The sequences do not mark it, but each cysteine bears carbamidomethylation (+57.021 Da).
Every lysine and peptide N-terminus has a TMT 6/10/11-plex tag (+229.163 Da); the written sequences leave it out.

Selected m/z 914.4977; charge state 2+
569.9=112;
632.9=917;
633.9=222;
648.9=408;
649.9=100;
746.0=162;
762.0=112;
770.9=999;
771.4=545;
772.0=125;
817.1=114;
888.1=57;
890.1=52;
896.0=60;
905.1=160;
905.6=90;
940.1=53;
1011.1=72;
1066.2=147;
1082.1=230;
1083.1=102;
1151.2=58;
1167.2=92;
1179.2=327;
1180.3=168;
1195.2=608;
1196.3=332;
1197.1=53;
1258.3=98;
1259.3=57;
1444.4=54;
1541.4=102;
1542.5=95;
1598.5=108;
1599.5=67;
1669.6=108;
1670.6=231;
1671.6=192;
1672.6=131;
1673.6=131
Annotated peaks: 632.9 y4 | 746.0 y5 | 817.1 y6 | 888.1 y7 | 1258.3 y11 | 1541.4 y14 | 770.9 y14^2+ | 569.9 b4 | 940.1 b8 | 1011.1 b9 | 1082.1 b10 | 1195.2 b11 | 762.0 y14-H2O^2+ | 1167.2 a11 | 905.1 precursor-H2O^2+ | 633.9 y4 M+1 | 1083.1 b10 M+1 | 1196.3 b11 M+1 | 1259.3 y11 M+1 | 1542.5 y14 M+1
Possible sequences: {"GP(ox)P(ox)GP(ox)P(ox)GSAALP(ox)GSK": "40%", "something unlisted": "60%"}
Observed mass: 1826.981 Da

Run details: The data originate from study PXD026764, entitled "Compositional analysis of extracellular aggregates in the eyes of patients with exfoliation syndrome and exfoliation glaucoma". Sample source (organism): Homo sapiens. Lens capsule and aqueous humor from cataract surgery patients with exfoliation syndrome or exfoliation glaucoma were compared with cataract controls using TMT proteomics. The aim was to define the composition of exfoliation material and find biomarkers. Proteolytic enzyme: trypsin. The instrument was Orbitrap Fusion, and the fragmentation method was CID. The fragment scans are low resolution (about ±0.5 m/z).